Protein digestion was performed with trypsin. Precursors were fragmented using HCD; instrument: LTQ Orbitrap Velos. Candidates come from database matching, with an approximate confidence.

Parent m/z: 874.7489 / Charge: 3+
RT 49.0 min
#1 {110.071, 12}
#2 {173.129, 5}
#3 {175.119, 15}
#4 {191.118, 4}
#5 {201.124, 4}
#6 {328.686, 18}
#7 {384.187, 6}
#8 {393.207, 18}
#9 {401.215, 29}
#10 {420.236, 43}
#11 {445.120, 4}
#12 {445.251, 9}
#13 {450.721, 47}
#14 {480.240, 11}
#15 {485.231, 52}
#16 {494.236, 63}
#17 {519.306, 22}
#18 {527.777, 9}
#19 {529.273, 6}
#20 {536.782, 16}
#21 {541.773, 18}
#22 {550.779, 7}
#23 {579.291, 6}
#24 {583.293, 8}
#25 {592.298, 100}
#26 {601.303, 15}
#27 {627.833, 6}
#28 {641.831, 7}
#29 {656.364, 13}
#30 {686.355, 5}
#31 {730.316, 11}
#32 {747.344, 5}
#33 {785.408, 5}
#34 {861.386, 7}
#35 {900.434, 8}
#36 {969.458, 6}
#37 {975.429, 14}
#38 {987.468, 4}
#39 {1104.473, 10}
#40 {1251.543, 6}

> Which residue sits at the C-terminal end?
R, that is, arginine.

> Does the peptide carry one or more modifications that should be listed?
Yes. What should be reported: an iTRAQ 8-plex tag on the N-terminus and dioxidation on W15.

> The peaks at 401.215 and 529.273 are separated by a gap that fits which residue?
The difference is 128.058, which corresponds to glutamine (Q), residue mass 128.059.

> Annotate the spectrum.
y1 +R 175.119
y3 +PE 401.215
y4 +Q 529.273
y5 +W[+31.9898] 747.344
y6 +N 861.386
y7 +N 975.429
y8 +E 1104.473
y9 +F 1251.543
b1 +[+304.2054]-D 420.236
b2 +V 519.306
b3 +H 656.364
b3^2 328.686
b4 +E 785.408
b4^2 393.207
b5 +D 900.434
b5^2 450.721
b6 +S 987.468
b6^2 494.236
b7^2 +I 550.779
b8^2 +T 601.303
b10^2 +VA 686.355
y3-NH3 384.187
y5-NH3 730.316
b6-H2O 969.458
b6-H2O^2 485.231
b7-H2O^2 541.773
b8-H2O^2 592.298
b9-H2O^2 641.831
internal SI-CO 173.129
internal SI 201.124
imm. H 110.071

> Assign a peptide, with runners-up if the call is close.
* [+304.2054]-DVHEDSITVAFENNW[+31.9898]QPER | 90%